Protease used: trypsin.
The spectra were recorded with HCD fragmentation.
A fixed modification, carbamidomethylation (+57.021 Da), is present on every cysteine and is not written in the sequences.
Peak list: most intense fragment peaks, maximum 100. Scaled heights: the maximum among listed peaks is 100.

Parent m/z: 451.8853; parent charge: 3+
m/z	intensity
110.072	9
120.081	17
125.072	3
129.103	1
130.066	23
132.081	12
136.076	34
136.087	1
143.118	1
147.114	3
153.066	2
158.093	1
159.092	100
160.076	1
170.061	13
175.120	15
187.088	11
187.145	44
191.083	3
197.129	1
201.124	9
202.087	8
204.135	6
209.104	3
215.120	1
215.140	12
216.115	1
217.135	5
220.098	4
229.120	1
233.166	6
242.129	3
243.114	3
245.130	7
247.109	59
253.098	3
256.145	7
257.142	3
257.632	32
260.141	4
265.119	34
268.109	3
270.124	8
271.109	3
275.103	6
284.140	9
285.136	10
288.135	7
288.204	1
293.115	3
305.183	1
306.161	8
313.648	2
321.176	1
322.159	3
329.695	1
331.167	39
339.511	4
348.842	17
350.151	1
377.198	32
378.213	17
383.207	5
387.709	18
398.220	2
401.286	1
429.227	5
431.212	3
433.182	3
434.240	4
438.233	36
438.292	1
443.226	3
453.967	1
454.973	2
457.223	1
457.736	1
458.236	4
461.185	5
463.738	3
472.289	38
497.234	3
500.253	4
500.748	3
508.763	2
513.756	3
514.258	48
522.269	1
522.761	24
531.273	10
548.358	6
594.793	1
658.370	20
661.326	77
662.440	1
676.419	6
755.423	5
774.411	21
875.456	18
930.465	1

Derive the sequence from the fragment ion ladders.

With m/z 451.8853 and charge 3+, the precursor has a neutral mass of 1352.634 Da.

y ions in order from the C-terminus, measured from water plus a proton (19.018):
y1 175.120: +156.102 = R
y2 306.161: +131.041 = M
y3 377.198: +71.037 = A
y4 514.258: +137.060 = H
y5 661.326: +147.068 = F
y6 774.411: +113.085 = L/I
y7 875.456: +101.045 = T
What is left from the last y ion to MH+: 478.19 = a gap (residues unknown)

These steps get as far as [478.19]TLFHAMR, leaving the gaps open. L = Leu or Ile.

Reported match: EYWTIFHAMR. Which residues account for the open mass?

EYW accounts for the 478.19 gap (calc. 478.185).
Whole peptide: calculated 1352.634 Da, measured 1352.634.

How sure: 0.99
Marked peaks: 110.072 Imm-H, 120.081 Imm-F, 136.076 Imm-Y, 158.093 y1-NH3, 159.092 Imm-W, 175.120 y1, 187.145 internal TI-CO, 197.129 internal TI-H2O, 209.104 internal HA, 215.140 internal TI, 257.142 internal FH-CO, 257.632 y4^2+, 260.141 internal WT-CO, 265.119 a2, 270.124 internal WT-H2O, 275.103 b2-H2O, 285.136 internal FH, 288.135 internal WT, 293.115 b2, 306.161 y2, 322.159 internal YW-CO, 331.167 y5^2+, 350.151 internal YW, 377.198 y3, 387.709 y6^2+, 398.220 internal IFH, 429.227 y7-H2O^2+, 438.233 y7^2+, 461.185 b3-H2O, 497.234 y4-NH3, 514.258 y4, 522.269 y8-H2O^2+, 522.761 y8-NH3^2+, 531.273 y8^2+, 661.326 y5, 774.411 y6, 875.456 y7